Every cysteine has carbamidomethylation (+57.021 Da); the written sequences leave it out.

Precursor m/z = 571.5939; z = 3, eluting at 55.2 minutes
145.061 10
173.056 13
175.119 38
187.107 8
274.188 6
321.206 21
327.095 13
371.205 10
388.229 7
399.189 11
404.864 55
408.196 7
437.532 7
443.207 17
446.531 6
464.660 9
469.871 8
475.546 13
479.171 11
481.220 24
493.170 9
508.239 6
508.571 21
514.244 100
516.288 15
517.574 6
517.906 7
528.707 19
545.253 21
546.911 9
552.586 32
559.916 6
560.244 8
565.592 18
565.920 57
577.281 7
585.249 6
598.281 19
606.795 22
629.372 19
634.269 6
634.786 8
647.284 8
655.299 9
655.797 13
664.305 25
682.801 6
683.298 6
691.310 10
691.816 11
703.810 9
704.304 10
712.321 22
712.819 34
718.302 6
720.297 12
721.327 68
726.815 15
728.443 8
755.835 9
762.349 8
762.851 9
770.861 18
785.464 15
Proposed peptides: {"GDVNDNFQGVLQNVR with a calcium ion in place of two protons (+37.947 Da) (unlocalised)": 0.90}
Protein match: Thrombospondin-1 (Thbs1, P35441) | Measured neutral mass: 1711.760 Da
Ions assigned:
145.061: a_2
173.056: b_2
175.119: y_1
274.188: y_2
371.205: y_3-NH3
388.229: y_3
481.220: y_12 3+
514.244: y_13 3+
516.288: y_4
552.586: y_14 3+
565.592: parent-H2O 3+
565.920: parent-NH3 3+
629.372: y_5
655.299: y_11-H2O 2+
655.797: y_11-NH3 2+
664.305: y_11 2+
712.321: y_12-H2O 2+
712.819: y_12-NH3 2+
721.327: y_12 2+
728.443: y_6
762.349: y_13-NH3 2+
762.851: y_13-NH3 2+ 13C
770.861: y_13 2+
785.464: y_7

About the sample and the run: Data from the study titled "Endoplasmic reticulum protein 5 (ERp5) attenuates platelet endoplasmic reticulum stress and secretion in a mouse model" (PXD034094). The origin of the sample is Mus musculus. Sample conditions: genotype: wild type; material: platelet releasate; treatment: thrombin 0.5 U/ml; time: 5 min; sex: male. The digestion used trypsin. Fragmentation was carried out by HCD, with Q Exactive HF as the instrument.